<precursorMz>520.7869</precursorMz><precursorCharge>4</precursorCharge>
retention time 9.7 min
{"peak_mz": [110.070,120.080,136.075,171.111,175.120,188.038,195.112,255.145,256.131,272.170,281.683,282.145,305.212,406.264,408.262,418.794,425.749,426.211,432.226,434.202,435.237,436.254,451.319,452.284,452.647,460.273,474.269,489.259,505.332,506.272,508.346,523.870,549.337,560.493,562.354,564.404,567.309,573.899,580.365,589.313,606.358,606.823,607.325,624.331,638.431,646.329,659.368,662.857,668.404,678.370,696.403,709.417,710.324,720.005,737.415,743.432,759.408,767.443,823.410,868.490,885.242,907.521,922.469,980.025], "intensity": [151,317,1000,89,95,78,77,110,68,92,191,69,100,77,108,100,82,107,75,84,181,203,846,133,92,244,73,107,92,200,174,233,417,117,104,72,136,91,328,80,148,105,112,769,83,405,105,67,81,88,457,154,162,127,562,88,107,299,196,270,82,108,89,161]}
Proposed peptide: [TMTpro]-MLFATPPSSTYEK[TMTpro]
Conf.: 99%
Monoisotopic mass: 2079.1208 Da; Matched intensity: 44%; Bonds covered: 8 of 12; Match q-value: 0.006; Source protein: Regulator of microtubule dynamics protein 1 (RMDN1, Q96DB5); Protein positions: 231-243; Precursor neutral mass: 2079.118 Da
Peak annotations:
y(1): 451.319
y(2): 580.365
y(3): 743.432
y(8)^2: 606.823
b(1): 436.254
b(2): 549.337
b(3): 696.403
b(4): 767.443
b(5): 868.490
y(2)-18: 562.354
y(2)-18^2: 281.683
a(1): 408.262
a(3): 668.404
int(PP): 195.112
int(PPS): 282.145
imm F: 120.080
imm Y: 136.075
intact tag: 305.212
y(8)^2 iso1: 607.325

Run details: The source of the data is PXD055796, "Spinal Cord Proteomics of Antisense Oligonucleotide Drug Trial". Organism(s): Homo sapiens. Sample details: run type: fraction series; material: spinal cord tissue; extract: high-pH reversed-phase peptide fraction; fraction: 23. The digesting enzyme was trypsin. Fragmentation by HCD; spectra measured on Orbitrap Astral.